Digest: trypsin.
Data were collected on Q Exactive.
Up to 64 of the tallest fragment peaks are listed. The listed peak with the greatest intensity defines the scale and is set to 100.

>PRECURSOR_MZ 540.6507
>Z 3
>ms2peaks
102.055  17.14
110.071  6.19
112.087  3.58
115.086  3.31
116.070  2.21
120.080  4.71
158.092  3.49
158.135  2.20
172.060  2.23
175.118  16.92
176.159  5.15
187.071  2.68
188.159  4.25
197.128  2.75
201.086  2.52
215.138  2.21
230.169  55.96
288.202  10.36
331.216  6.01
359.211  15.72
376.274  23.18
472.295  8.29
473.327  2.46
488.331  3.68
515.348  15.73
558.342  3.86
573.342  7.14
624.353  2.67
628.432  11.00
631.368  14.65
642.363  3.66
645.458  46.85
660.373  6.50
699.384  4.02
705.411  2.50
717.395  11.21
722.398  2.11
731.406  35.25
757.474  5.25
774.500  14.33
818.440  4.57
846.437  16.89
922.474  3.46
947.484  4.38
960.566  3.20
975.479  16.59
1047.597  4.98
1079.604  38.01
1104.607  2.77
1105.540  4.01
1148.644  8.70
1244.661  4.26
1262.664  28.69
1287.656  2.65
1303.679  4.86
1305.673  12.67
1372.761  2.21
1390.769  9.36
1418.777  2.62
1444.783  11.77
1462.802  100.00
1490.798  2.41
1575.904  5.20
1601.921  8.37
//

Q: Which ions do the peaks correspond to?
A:
- 376.274: y1
- 645.458: y3
- 774.500: y4
- 960.566: y6
- 1047.597: y7
- 1148.644: y8
- 631.368: y9^2+
- 359.211: b1
- 472.295: b2
- 573.342: b3
- 660.373: b4
- 717.395: b5
- 846.437: b6
- 975.479: b7
- 1244.661: b9
- 515.348: y2-NH3
- 628.432: y3-NH3
- 757.474: y4-NH3
- 642.363: b4-H2O
- 699.384: b5-H2O
- 331.216: a1
- 818.440: a6
- 947.484: a7
- 102.055: Imm-E
- 112.087: Imm-R-NH3
- 230.169: whole tag

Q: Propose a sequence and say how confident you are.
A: (tmt)-ELTSGEELRK(tmt)
ID confidence: secure
Close rivals: none in contention

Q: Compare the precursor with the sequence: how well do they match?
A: Referenced to the computed m/z of 540.6505, the error is +0.4 ppm.

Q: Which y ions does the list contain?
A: y1, y3, y4, y6, y7, y8 and y9.

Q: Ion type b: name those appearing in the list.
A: b1, b2, b3, b4, b5, b6, b7 and b9.